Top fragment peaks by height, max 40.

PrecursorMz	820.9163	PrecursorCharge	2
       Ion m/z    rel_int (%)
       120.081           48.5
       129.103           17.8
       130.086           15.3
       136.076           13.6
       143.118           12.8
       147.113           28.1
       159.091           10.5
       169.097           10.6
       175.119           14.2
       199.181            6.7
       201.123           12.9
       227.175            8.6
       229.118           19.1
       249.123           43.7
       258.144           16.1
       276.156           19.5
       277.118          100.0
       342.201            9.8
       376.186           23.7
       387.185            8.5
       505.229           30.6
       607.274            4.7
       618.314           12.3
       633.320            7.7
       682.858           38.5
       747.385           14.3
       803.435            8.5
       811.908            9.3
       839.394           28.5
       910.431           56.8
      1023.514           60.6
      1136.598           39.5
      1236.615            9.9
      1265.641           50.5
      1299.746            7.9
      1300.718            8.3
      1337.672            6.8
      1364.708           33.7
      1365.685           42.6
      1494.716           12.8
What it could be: no reliable match
Observed mass: 1639.818 Da

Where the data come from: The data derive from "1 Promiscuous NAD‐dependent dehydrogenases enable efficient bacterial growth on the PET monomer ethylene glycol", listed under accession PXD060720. Sample organism: Paracoccus denitrificans SD1. For digestion, trypsin was used. Precursors were fragmented using HCD; instrument: Orbitrap Exploris 480.